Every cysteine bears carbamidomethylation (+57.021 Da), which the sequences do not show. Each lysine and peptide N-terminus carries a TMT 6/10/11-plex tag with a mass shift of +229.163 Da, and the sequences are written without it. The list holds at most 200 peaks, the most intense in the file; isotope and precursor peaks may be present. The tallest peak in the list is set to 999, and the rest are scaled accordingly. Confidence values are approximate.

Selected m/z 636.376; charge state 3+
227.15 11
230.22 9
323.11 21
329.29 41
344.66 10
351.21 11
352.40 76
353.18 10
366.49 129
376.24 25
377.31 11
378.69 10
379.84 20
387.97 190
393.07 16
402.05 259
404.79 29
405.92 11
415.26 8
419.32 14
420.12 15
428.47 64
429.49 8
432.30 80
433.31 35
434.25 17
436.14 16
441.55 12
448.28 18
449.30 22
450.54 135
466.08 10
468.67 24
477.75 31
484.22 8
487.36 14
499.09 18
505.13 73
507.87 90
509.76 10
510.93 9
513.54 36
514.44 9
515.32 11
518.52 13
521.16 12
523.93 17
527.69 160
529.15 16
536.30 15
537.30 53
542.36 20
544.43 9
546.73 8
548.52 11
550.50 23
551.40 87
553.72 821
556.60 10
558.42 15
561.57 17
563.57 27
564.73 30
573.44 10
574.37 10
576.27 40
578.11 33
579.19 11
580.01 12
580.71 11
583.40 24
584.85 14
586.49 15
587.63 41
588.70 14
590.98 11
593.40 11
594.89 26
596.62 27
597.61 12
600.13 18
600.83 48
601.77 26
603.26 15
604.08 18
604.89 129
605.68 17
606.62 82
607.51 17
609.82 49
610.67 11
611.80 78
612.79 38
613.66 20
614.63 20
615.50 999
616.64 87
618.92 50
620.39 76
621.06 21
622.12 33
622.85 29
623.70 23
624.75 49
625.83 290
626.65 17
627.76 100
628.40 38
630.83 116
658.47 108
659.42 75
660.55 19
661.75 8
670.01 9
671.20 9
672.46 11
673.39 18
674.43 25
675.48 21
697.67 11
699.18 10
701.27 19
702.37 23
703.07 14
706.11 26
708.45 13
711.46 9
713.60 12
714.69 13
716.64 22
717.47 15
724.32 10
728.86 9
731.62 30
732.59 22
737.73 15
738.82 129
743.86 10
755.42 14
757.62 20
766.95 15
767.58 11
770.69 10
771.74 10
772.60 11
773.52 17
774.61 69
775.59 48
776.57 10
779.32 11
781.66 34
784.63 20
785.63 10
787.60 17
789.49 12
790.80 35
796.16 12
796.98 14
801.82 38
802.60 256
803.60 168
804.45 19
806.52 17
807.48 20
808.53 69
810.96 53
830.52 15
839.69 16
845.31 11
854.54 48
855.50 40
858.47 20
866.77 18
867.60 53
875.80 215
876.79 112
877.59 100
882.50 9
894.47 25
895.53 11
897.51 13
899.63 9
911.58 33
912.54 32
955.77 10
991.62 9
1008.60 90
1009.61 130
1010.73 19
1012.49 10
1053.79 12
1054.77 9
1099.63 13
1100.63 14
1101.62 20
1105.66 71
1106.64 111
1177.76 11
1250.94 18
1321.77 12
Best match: KGSAPPGPVPEGSIR (99%)
Modifications: only the fixed ones
Elemental formula: C79[13C]8H145N21[15N]2O24
Calculated mass: 1906.1042 Da
Backbone bonds with an ion: 9 of 14
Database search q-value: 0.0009
From protein: Glutathione S-transferase omega-1 (GSTO1, P78417)
Residues: 11-25
Neutral mass: 1906.106 Da
Specificity: one end was not made by the enzyme
Stretches of unproven order: G2-S3, P10-E11, G12-R15
Peak labels: b3++ at 366.49 | b4++ at 402.05 | y4 at 432.30 | b5++ at 450.54 | b7++ at 527.69 | y11++ at 553.72 | b1 at 587.63 | b1 M+1 at 588.70 | b9++ at 625.83 | precursor-H2O+++ at 630.83 | y6 at 658.47 | b3 at 731.62 | b11++ at 738.82 | y7 at 757.62 | b4 at 802.60 | b4 M+1 at 803.60 | y8 at 854.54 | y9 at 911.58 | y10 at 1008.60 | y11 at 1105.66

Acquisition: Species: Homo sapiens. The sample: run type: fraction series; strain: Jurkat; material: cells; health: T-cell acute lymphoblastic leukemia cell line; time: 4 hours; tmt channels: vehicle (DMSO) x3, ALV1 1 µM, ALV2 1 µM; fraction: 21. Protein cleavage by trypsin. Data were collected with CID fragmentation on Orbitrap Fusion Lumos. Fragment tolerance: 0.5 m/z.